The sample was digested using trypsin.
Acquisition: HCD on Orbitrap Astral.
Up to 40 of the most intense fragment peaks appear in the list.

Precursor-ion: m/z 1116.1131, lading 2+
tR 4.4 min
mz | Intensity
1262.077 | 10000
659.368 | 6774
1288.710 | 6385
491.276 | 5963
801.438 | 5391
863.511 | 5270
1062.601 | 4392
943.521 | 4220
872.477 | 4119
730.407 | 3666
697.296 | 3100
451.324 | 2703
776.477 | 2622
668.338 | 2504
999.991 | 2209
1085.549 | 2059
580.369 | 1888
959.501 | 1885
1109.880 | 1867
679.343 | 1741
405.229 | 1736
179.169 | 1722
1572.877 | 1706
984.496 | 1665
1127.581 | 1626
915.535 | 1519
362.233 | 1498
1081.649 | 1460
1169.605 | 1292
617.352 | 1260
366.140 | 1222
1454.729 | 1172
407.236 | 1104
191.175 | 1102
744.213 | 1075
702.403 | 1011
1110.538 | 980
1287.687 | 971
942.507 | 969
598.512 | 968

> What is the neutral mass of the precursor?
2230.212 Da, obtained as 2 × (m/z − 1.00728).

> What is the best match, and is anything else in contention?
[+304.2071]-GEPAAAAAPEAGASPVEK[+304.2071] (confident, 99%)

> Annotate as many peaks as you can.
ion	m/z
b1	362.233
y1	451.324
b2	491.276
y2	580.369
b4	659.368
a5	702.403
b5	730.407
y4	776.477
b6	801.438
y5	863.511
b7	872.477
b8	943.521
y8	1062.601
b10	1169.605
y10	1288.710
y14	1572.877

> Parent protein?
Myristoylated alanine-rich C-kinase substrate (MARCKS, P29966), residues 88 to 105.

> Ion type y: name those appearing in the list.
y1, y2, y4, y5, y8, y10 and y14.

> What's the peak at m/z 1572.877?
Peak m/z 1572.877 -> y14: the last 14 residues (AAAAPEAGASPVEK), charge 1+.